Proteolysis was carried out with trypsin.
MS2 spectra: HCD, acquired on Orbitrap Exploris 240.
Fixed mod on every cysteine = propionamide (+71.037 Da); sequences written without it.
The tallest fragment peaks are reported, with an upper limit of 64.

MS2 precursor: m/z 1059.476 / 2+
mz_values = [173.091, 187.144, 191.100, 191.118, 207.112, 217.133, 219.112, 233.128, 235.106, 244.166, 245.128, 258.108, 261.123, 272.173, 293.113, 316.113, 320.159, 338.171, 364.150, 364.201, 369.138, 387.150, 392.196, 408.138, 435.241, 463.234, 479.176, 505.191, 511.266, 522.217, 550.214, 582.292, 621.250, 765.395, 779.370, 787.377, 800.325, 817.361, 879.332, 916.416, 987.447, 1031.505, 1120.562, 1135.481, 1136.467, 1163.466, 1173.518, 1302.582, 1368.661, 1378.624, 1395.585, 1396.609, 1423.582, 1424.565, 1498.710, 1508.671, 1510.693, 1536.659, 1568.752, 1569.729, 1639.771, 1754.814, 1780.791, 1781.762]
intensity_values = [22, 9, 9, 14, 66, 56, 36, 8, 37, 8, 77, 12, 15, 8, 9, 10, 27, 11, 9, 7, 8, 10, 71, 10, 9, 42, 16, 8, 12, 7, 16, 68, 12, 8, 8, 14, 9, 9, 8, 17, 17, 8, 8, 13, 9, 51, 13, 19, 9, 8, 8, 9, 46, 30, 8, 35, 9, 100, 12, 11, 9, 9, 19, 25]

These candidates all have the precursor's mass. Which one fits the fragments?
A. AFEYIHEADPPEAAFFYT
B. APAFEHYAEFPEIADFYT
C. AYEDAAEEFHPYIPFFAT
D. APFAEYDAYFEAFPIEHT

C
Ion types: b and y; matched: 2 for A, 2 for B, 18 for C and 0 for D.

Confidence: 99%
Labelled peaks: 173.091 y_2-H2O | 191.100 y_2 | 191.118 internal-FA-CO | 207.112 a_2 | 217.133 internal-PF-CO | 219.112 internal-FA | 233.128 internal-PY-CO | 235.106 b_2 | 245.128 internal-PF | 258.108 internal-DAA | 261.123 internal-PY | 293.113 internal-YE | 316.113 internal-EDA | 320.159 y_3-H2O | 338.171 y_3 | 364.150 b_3 | 387.150 internal-EDAA | 392.196 internal-PFF | 408.138 internal-YED | 463.234 internal-PFFA | 479.176 b_4 | 511.266 internal-HPYI | 522.217 a_5 | 550.214 b_5 | 582.292 y_5 | 621.250 b_6 | 765.395 internal-PYIPFF | 817.361 b_14++ | 879.332 b_8 | 1163.466 b_10 | 1368.661 y_11 | 1395.585 a_12 | 1423.582 b_12 | 1508.671 a_13 | 1536.659 b_13 | 1568.752 y_13 | 1639.771 y_14 | 1754.814 y_15 | 1780.791 b_15